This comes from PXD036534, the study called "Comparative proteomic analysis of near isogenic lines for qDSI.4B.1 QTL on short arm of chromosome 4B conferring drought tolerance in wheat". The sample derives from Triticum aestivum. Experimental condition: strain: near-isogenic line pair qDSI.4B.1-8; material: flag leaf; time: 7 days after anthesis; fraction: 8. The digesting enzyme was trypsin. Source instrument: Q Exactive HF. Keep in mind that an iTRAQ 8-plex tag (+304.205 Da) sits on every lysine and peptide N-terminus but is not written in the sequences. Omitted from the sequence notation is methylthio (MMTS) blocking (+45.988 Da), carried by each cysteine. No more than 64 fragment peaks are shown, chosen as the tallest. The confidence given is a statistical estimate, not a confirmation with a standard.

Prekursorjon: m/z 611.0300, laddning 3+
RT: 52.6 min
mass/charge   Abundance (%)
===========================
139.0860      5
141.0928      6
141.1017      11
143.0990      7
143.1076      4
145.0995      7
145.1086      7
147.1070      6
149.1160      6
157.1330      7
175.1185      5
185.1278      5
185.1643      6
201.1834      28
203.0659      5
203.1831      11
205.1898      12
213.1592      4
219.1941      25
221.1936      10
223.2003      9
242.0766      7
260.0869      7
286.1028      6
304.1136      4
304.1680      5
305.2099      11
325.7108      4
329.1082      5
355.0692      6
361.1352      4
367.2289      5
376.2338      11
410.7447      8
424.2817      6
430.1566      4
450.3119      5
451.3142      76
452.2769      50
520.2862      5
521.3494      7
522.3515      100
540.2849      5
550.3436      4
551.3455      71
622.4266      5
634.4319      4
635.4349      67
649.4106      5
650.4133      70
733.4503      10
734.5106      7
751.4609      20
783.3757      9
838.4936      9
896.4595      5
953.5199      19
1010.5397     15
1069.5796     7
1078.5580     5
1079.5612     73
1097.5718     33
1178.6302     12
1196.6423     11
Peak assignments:
451.31: y1 +K
522.35: y2 +A
635.43: y3 +L
452.28: b1 +F
551.35: b2 +V
650.41: b3 +V
751.46: b4 +T
838.49: b5 +S
953.52: b6 +D
1010.54: b7 +G
1097.57: b8 +S
1196.64: b9 +V
733.45: b4-H2O
1079.56: b8-H2O
1178.63: b9-H2O
424.28: a1
1069.58: a8
157.13: int(LA-CO)
185.13: int(LA)
185.16: int(VL-CO)
203.07: int(SD)
213.16: int(VL)
242.08: int(SDG-H2O)
260.09: int(SDG)
286.10: int(TSD-H2O)
304.11: int(TSD)
361.14: int(TSDG)
305.21: cleaved tag
Best match: FVVTSDGSVLAK
ID confidence: 0.99
PTMs: only the fixed ones
Theoretical neutral mass: 1830.0712 Da
Mass error: -1.7 ppm
Cleavages seen: 11 of 11
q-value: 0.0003
Precursor neutral mass: 1830.068 Da
Order not shown by the fragments: none